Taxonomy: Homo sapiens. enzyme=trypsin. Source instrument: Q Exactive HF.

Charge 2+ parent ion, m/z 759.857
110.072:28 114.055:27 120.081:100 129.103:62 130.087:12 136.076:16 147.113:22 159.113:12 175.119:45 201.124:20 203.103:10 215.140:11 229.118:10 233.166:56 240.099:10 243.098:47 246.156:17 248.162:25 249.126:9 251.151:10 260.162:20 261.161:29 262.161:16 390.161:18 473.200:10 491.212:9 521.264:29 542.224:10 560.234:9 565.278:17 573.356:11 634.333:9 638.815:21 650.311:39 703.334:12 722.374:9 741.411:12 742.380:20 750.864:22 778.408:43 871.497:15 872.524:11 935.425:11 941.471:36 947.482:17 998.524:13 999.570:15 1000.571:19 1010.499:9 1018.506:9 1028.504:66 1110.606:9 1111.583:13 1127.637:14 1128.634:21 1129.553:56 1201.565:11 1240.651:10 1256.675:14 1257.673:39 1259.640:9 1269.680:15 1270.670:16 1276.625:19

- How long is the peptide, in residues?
  The peptide has 13 residues.

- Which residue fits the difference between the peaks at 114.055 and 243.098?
  Here the gap is 129.043, a match for glutamate (E) with its residue mass of 129.043.

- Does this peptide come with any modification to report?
  Yes, specifically acetylation on the N-terminus.

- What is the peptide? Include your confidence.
  - [Acetyl]-AEFTSYKETASSR (prob. 0.99)

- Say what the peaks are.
  F immonium 120.081
y9+ 1028.504
y10+ 1129.553
b2+ 243.098
y1+ 175.119
y7+ 778.408
y6+ 650.311
y8+ 941.471
y5+ 521.264
b1+ 114.055
y11++ 638.815
y11+ 1276.625
y10++ 565.278
Y immonium 136.076
y12++ 703.334
b4-H2O+ 473.200
b5-H2O+ 560.234
int. FT 249.126
b4+ 491.212
y9-H2O+ 1010.499

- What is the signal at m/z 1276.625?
  The peak at m/z 1276.625 is the ion y11+, which here means the last 11 residues (FTSYKETASSR), charge 1+.

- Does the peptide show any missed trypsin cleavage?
  Yes; the enzyme missed 1, after K7.

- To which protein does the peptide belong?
  Leucine zipper protein 1 (LUZP1, Q86V48), residues 2 to 14.